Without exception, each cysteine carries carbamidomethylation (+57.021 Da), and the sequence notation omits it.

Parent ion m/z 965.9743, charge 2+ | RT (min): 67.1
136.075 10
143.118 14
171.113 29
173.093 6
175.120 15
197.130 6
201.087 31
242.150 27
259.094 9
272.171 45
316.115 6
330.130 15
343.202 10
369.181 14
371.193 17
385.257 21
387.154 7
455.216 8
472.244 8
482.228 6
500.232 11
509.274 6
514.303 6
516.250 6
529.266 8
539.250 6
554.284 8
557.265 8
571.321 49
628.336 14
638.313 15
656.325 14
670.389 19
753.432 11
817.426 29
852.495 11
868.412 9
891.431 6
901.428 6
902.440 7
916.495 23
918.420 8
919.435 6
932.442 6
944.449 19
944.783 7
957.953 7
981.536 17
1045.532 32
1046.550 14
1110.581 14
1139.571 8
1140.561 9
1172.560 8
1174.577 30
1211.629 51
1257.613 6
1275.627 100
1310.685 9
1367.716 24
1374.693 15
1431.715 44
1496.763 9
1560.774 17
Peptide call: GLAEEGVTEEVM[+15.9949]VGELPR (very high)
PTMs: oxidation on M12; Mass error: -0.7 ppm; Intensity explained: 79%; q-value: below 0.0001; Precursor neutral mass: 1929.934 Da; Stretches of unproven order: G1-L2
Peak identities: 1275.627 y11, 1211.629 y11-CH4SO, 571.321 y5, 272.171 y2, 1431.715 y13, 1045.532 y9, 201.087 internal AE, 1174.577 y10, 817.426 y7, 171.113 b2, 242.150 b3, 1367.716 y13-CH4SO, 916.495 y8, 385.257 y3, 670.389 y6, 371.193 b4, 981.536 y9-CH4SO, 1560.774 y14, 330.130 internal AEE, 638.313 y11 2+, 175.120 y1, 1374.693 y12, 143.118 a2, 628.336 a7, 656.325 b7, 1110.581 y10-CH4SO, 852.495 y8-CH4SO, 500.232 b5, 259.094 internal EE, 1496.763 y14-CH4SO, 868.412 b9-H2O, 472.244 a5, 387.154 internal AEEG, 514.303 y4, 539.250 b6-H2O, 1257.613 y11-H2O, 173.093 internal AE-CO, 316.115 internal EEG, 482.228 b5-H2O

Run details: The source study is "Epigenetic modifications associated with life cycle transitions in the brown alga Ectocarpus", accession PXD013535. Species sampled: Ectocarpus siliculosus. Recorded for this sample: strain: Ec32; material: histones from isolated nuclei; extract: acid-extracted histones, SDS-PAGE gel band, protease digest. Cleavage enzyme: trypsin. Data were collected with HCD fragmentation on Q Exactive HF-X.